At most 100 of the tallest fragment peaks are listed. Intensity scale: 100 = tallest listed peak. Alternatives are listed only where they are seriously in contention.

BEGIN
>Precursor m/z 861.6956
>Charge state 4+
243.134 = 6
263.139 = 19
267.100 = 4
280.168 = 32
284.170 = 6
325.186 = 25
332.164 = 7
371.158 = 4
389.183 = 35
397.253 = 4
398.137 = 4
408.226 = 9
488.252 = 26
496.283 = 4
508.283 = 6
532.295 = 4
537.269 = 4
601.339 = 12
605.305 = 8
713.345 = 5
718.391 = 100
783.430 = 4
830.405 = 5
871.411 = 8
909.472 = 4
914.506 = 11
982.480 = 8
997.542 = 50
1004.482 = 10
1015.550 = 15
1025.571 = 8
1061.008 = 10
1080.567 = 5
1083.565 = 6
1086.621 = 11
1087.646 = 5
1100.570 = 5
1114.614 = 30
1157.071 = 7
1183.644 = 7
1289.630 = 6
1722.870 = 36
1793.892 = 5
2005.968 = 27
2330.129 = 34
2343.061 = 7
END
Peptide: [+57.0215]-RDIYLPVTVPINPDGTFSINEDFLSWIHK
Certainty: 0.25
Other candidates: RD[+57.0215]IYLPVTVPINPDGTFSINEDFLSWIHK 0.10; anything else 0.65
Observed mass: 3442.753 Da
Peak identities, assuming the first: 284.170 (y2), 325.186 (int PIN), 371.158 (int PDGT), 397.253 (y3), 408.226 (b6^2+), 508.283 (b8^2+), 537.269 (int PINPD), 605.305 (b4), 718.391 (b5), 909.472 (y24^3+), 914.506 (b7), 997.542 (b8-H2O), 1015.550 (b8), 1114.614 (b9), 1157.071 (y20-NH3^2+), 1793.892 (y15), 2005.968 (y17), 2330.129 (y20)

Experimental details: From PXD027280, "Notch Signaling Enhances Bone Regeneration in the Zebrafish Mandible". The sample analysed here came from Danio rerio. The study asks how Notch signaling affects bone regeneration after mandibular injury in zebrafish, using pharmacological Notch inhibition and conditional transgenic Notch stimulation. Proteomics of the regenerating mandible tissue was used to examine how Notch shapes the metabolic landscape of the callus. Sample conditions: material: regenerating mandible tissue. Protein cleavage by trypsin. The mass spectrometer was Q Exactive HF. Fragment m/z values are singly charged equivalents where a charge could be assigned, and as recorded otherwise.